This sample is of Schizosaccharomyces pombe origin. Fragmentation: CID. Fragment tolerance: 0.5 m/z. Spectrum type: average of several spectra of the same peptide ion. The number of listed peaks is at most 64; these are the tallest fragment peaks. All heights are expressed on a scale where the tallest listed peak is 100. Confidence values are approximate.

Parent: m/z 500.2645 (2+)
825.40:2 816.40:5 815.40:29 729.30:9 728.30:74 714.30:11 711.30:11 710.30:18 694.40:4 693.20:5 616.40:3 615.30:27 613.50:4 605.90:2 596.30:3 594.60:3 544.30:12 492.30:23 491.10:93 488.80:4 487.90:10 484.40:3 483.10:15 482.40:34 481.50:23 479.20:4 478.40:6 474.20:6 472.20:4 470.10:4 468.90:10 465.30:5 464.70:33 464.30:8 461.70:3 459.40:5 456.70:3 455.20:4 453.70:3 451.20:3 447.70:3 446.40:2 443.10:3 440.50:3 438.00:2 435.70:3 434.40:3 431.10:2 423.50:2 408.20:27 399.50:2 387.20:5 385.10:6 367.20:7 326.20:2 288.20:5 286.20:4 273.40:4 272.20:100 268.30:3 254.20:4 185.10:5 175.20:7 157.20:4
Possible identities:
1. AITVNNDPR, probability 0.99
PTMs: none
Source protein: Protein sly1 (sly1, O74534)
Order not shown by the fragments: none
Labelled peaks: y1+ = 175.20, b2+ = 185.10, y2-H2O+ = 254.20, b3-H2O+ = 268.30, y2+ = 272.20, b3+ = 286.20, b4-H2O+ = 367.20, b4+ = 385.10, y3+ = 387.20, y7++ = 408.20, y8++ = 464.70, y4-H2O+ = 483.10, parent-H2O++ = 491.10, b6-NH3+ = 596.30, y5+ = 615.30, y5+ M+1 = 616.40, b7-H2O+ = 710.30, y6+ = 714.30, b7+ = 728.30, b7+ M+1 = 729.30, y7+ = 815.40, y7+ M+1 = 816.40, b8+ = 825.40